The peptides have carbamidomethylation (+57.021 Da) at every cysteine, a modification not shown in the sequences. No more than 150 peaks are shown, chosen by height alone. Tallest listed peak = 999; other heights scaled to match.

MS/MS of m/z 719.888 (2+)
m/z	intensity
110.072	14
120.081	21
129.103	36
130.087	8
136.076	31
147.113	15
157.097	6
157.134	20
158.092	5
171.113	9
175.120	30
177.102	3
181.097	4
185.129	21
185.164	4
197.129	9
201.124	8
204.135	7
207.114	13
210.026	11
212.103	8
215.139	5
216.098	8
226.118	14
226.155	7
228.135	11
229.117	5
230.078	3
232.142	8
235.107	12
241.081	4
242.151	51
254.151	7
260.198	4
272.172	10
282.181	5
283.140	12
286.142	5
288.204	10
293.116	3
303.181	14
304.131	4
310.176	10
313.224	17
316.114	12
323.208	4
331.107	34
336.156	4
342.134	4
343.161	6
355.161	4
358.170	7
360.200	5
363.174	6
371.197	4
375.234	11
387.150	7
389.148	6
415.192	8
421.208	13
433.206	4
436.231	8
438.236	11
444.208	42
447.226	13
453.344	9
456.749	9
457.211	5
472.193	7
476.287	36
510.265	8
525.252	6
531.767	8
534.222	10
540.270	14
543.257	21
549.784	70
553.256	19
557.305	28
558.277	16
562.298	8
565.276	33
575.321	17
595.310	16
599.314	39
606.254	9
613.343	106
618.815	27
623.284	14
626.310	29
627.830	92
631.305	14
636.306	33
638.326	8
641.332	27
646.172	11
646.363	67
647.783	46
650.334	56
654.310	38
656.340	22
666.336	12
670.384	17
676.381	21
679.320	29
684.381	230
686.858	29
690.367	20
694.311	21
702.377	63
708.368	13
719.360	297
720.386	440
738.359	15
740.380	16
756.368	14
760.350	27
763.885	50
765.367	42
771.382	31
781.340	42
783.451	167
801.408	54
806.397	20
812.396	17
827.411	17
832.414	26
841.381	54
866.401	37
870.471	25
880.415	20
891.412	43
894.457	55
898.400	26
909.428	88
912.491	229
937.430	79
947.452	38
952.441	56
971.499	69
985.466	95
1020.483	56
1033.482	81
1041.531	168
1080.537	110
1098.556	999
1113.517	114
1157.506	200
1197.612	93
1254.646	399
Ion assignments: immonium H (110.072); int(GV-CO) (129.103); int(GV) (157.097); a2 (157.134); y1-NH3 (158.092); int(LG) (171.113); y1 (175.120); b2 (185.129); int(SL) (201.124); int(EV) (229.117); b3 (242.151); int(VGE) (286.142); y2 (288.204); int(GEE) (316.114); b4-H2O (323.208); int(GVGE) (343.161); y3 (375.234); y8++ (456.749); y4 (476.287); y10++ (549.784); y11++ (599.314); y5 (613.343); y12-H2O++ (618.815); y12++ (627.830); y6 (684.381); y7 (783.451); y8 (912.491); y9 (1041.531); y10-H2O (1080.537); y10 (1098.556); y11 (1197.612); y12 (1254.646)
Proposed peptide: ALGVGEEVAHTSLR
Conf.: 99%
Lower-ranked matches: none found
Calculated monoisotopic mass: 1437.7576 Da
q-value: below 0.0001
Protein: cysteine desulfurase (BN1205_008950, V4Z6Q0)
Measured neutral mass: 1437.761 Da

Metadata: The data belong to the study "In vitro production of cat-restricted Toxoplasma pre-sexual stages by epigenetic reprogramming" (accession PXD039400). The study covers Homo sapiens and Toxoplasma gondii RH. Sample conditions: strain: RH AP2XII-1 mAID / AP2XI-2 mAID; material: infected human foreskin fibroblast cells; genotype: AP2XII-1 and AP2XI-2 conditional double knockdown (auxin-inducible degron); treatment: indole-3-acetic acid (AP2 depletion); time: 48 h; medium: DMEM with 10% fetal bovine serum. The protease used was trypsin. Instrument used: Q Exactive HF.